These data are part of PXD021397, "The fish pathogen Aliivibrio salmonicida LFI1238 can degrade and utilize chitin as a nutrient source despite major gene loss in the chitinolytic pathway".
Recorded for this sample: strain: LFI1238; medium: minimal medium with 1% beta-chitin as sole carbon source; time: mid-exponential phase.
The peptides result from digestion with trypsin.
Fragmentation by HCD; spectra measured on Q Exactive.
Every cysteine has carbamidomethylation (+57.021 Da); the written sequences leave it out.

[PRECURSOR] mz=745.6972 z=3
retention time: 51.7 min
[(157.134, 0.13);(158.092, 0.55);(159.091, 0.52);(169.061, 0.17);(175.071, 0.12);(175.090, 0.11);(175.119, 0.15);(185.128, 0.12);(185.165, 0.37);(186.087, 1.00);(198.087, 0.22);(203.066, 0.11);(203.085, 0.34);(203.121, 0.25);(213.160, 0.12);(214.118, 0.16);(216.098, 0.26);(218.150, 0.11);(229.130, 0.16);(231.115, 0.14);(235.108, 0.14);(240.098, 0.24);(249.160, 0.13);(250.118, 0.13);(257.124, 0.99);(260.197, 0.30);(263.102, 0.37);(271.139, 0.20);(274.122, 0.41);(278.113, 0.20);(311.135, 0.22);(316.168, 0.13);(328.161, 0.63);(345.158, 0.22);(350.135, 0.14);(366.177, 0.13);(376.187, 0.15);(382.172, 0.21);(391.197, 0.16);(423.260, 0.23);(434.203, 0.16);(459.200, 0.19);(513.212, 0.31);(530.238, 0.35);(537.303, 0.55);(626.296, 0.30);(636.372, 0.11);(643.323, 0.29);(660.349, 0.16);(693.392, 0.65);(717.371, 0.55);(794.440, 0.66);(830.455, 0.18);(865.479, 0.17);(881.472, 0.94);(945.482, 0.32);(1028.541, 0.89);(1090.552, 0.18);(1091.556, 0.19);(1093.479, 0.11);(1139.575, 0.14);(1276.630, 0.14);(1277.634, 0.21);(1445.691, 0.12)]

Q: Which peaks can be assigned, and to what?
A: 260.197 -> y(2) +IK, 423.260 -> y(3) +Y, 537.303 -> y(4) +N, 636.372 -> y(5) +V, 693.392 -> y(6) +G, 794.440 -> y(7) +T, 881.472 -> y(8) +S, 1028.541 -> y(9) +F, 1445.691 -> y(13), 186.087 -> b(2) +NA, 257.124 -> b(3) +A, 328.161 -> b(4) +A, 459.200 -> b(5) +M, 530.238 -> b(6) +A, 643.323 -> b(7) +L, 1139.575 -> y(10)-NH3, 169.061 -> b(2)-NH3, 240.098 -> b(3)-NH3, 311.135 -> b(4)-NH3, 513.212 -> b(6)-NH3, 626.296 -> b(7)-NH3, 158.092 -> a(2), 229.130 -> a(3), 157.134 -> internal AL-CO, 175.071 -> internal SS, 175.090 -> internal AM-CO, 185.128 -> internal AL, 198.087 -> internal SQ-H2O, 203.066 -> internal DS, 203.085 -> internal AM, 214.118 -> internal VN, 216.098 -> internal SQ, 235.108 -> internal FS, 250.118 -> internal NY-CO, 263.102 -> internal FD, 271.139 -> internal GVN, 274.122 -> internal AAM, 278.113 -> internal NY, 316.168 -> internal MAL, 345.158 -> internal AAAM, 350.135 -> internal FDS, 376.187 -> internal LFD, 391.197 -> internal NYI, 434.203 -> internal GVNY

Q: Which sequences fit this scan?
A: NAAAMALFDSSQFSTGVNYIK (secure)